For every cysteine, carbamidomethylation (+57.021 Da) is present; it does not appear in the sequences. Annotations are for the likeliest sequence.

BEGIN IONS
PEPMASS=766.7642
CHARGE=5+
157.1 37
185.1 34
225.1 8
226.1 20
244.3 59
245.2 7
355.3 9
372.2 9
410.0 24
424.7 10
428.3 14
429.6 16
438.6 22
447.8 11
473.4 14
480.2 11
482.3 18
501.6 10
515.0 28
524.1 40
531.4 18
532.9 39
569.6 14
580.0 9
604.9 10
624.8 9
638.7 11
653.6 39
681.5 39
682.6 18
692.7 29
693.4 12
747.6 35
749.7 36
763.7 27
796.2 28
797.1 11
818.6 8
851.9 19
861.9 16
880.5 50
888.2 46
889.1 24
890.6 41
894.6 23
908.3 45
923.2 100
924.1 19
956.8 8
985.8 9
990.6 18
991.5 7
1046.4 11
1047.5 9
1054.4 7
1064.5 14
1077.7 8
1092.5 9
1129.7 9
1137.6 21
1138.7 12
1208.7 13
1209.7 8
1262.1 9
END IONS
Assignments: 244.3 [y2]; 372.2 [y3]; 681.5 [y6]; 818.6 [y7]; 990.6 [y9]; 1137.6 [y10]; 569.6 [y10²⁺]; 1208.7 [y11]; 604.9 [y11²⁺]; 796.2 [y15²⁺]; 890.6 [y25³⁺]; 923.2 [y26³⁺]; 956.8 [y27³⁺]; 985.8 [y28³⁺]; 185.1 [b2]; 226.1 [y2-H2O]; 355.3 [y3-NH3]; 1054.4 [y30-H2O³⁺]; 1046.4 [b10-NH3]; 1262.1 [b25-H3PO4²⁺]; 157.1 [a2]; 682.6 [y6 M+1]; 991.5 [y9 M+1]; 1047.5 [b10-NH3 M+1]; 1138.7 [y10 M+1]; 1209.7 [y11 M+1]
Proposed peptide: SPQNSHSHSTPSSSVRPNS(ph)PSPTALAFGDHPIVQPK via the M+1 peak [20%] or SPQNSHSHST(ph)PSSSVRPNSPSPTALAFGDHPIVQPK via the M+1 peak [20%] or SPQNSHSHS(ph)TPSSSVRPNSPSPTALAFGDHPIVQPK via the M+1 peak [5%] or SPQNSHS(ph)HSTPSSSVRPNSPSPTALAFGDHPIVQPK via the M+1 peak [5%]
The doubt is over which residue is modified.
Measured neutral mass: 3828.785 Da (M+1 peak)

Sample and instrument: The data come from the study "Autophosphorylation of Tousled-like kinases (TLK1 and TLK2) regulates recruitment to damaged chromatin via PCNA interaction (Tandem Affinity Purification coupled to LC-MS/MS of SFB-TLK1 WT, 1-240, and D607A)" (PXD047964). Sample origin: Homo sapiens. The sample: strain: HEK293T; material: cells; treatment: tandem affinity purification with SFB-TLK1 bait; extract: streptavidin and S-protein affinity purified complexes. Protein cleavage by trypsin. Instrument of acquisition: Orbitrap Fusion Lumos. Fragments were measured at unit resolution, so match them within 0.5 m/z.